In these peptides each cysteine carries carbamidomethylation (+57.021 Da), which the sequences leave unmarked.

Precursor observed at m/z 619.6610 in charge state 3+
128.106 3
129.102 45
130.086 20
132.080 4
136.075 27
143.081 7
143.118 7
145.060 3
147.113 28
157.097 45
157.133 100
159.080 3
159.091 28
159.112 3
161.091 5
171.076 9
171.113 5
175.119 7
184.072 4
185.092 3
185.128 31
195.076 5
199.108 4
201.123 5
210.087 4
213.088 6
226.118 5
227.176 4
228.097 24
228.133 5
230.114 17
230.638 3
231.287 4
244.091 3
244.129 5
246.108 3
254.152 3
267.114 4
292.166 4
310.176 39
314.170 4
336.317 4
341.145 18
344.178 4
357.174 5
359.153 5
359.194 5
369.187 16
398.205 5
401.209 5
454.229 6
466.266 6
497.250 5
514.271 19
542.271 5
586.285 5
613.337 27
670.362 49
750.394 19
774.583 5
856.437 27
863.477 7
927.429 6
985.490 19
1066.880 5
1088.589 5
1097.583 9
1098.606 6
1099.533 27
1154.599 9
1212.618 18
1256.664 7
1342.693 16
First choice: VGSTGLSTGPHLHFGVYK (secure)
PTMs: none; Calculated monoisotopic mass: 1855.9581 Da; Error: +1.7 ppm; Bonds covered: 10 of 17; Precursor neutral mass: 1855.961 Da; Stretches of unproven order: V1-G2, T4-L6, S7-G9, P10-H11, G15-V16
What each peak is:
  157.097 b2
  129.102 a2
  310.176 y2
  147.113 y1
  613.337 y5
  136.075 Y immonium
  228.097 GST-18 internal
  130.086 y1-17
  750.394 y6
  1342.693 y12
  1097.583 y9
  863.477 y7
  466.266 y4
  359.194 STGL internal
  244.129 b3
  226.118 b3-18
  292.166 y2-18
  246.108 GST internal

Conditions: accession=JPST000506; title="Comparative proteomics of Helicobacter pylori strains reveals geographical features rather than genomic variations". The sample: organism: Helicobacter pylori. Digestion enzyme: trypsin.